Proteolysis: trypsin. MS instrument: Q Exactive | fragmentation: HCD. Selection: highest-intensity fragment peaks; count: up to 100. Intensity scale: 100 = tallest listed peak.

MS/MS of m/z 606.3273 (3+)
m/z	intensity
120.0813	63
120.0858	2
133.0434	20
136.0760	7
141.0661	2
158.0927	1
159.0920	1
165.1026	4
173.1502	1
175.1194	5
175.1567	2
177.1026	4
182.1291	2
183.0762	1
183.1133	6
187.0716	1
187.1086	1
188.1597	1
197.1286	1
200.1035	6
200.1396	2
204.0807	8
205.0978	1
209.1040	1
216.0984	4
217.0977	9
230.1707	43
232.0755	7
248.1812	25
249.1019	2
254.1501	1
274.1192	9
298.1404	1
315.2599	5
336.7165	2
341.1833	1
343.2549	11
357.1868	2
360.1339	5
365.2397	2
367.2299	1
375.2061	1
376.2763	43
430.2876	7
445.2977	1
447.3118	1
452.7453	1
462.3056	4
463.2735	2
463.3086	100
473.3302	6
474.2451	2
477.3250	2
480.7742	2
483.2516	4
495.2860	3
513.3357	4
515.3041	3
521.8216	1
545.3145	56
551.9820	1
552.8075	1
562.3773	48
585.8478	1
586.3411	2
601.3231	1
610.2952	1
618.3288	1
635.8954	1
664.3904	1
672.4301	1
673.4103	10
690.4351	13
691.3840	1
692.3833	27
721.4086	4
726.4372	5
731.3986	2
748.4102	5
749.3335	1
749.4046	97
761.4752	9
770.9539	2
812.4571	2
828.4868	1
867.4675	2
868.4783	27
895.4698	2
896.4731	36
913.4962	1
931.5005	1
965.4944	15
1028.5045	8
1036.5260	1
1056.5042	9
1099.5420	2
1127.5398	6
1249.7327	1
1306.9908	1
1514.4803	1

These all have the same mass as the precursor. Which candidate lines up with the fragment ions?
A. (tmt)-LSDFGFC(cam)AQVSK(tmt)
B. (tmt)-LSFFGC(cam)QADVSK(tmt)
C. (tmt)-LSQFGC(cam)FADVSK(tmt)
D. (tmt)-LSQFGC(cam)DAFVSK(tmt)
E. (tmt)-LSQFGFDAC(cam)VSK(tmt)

Candidate A, (tmt)-LSDFGFC(cam)AQVSK(tmt). b and y ions matched: 13 for A, 6 for B, 5 for C, 5 for D and 5 for E.

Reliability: 99%
Assigned peaks: {"immonium F": 120.0813, "immonium C(cam)": 133.0434, "internal FG-CO": 177.1026, "internal VS": 187.1086, "internal AQ": 200.1035, "internal C(cam)A-CO": 204.0807, "internal FG": 205.0978, "whole tag": 230.1707, "internal C(cam)A": 232.0755, "a1": 315.2599, "y4-H2O^2": 336.7165, "b1": 343.2549, "internal C(cam)AQ": 360.1339, "y1": 376.2763, "b2": 430.2876, "y2-H2O": 445.2977, "y6-NH3^2": 452.7453, "y2": 463.3086, "b3": 545.3145, "y3": 562.3773, "a4": 664.3904, "y4-H2O": 672.4301, "y4-NH3": 673.4103, "y4": 690.4351, "b4": 692.3833, "a5": 721.4086, "b5-H2O": 731.3986, "b5": 749.4046, "y5": 761.4752, "a6": 868.4783, "b6": 896.4731, "a7": 1028.5045, "b7": 1056.5042, "a8": 1099.5420, "b8": 1127.5398}